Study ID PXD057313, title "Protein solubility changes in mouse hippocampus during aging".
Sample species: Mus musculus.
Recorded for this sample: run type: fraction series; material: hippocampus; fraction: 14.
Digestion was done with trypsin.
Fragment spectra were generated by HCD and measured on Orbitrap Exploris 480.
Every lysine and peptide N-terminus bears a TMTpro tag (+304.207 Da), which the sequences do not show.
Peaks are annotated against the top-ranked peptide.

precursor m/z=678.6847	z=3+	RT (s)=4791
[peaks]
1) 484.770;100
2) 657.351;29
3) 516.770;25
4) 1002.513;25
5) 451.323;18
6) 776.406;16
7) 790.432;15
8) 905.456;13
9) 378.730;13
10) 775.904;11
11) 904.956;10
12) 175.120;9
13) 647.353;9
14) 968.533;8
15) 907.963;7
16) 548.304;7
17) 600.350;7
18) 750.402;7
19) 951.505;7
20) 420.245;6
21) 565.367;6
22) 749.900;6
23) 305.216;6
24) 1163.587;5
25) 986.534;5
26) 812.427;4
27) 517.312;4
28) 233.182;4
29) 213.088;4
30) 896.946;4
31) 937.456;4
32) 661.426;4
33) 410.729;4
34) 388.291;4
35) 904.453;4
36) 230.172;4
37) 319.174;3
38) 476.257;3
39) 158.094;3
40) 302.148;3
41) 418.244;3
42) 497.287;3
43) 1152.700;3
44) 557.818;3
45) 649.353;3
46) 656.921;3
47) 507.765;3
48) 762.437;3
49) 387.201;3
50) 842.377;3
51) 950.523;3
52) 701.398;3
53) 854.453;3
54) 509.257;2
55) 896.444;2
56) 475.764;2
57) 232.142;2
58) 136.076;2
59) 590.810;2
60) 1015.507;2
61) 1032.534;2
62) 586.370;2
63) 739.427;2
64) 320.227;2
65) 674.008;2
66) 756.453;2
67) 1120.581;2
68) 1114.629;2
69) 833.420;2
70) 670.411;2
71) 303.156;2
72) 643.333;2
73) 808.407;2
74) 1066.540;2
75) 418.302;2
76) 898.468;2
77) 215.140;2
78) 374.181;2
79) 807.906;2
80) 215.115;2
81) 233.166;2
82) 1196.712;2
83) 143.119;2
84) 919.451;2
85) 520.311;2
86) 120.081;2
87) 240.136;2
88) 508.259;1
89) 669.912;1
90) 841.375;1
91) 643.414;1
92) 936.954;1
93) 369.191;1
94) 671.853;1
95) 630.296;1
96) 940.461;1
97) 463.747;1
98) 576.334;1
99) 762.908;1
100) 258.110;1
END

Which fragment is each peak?
484.77 → y9-CH4SO++
657.35 → parent-CH4SO+++
516.77 → y9++
1002.51 → b7
776.41 → y15-CH4SO++ isotope
790.43 → b5
378.73 → y7-CH4SO++
775.90 → y15-CH4SO++
175.12 → y1
968.53 → y9-CH4SO
548.30 → b3
600.35 → y6-CH4SO
420.25 → b1
305.22 → tag ion
517.31 → y5
410.73 → y7++
319.17 → y3
158.09 → y1-NH3
302.15 → y3-NH3
418.24 → y4
507.77 → y9-H2O++
762.44 → a5
232.14 → y2
1015.51 → y9-NH3
1032.53 → y9
756.45 → y7-CH4SO
808.41 → y15++ isotope
807.91 → y15++
215.12 → y2-NH3
520.31 → a3
508.26 → y9-NH3++
369.19 → internal PDR
258.11 → internal GAE

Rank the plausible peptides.
DGAELPDPDRM(ox)VVSGR (prob. 0.99)

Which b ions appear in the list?
b1, b3, b5 and b7.

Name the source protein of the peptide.
Cell adhesion molecule 2 (Cadm2, Q8BLQ9), residues 264 to 279.

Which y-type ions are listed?
y1, y2, y3, y4, y5, y7, y9 and y15.

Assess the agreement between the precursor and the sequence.
The calculated m/z is 678.6797, so the error is +7.4 ppm.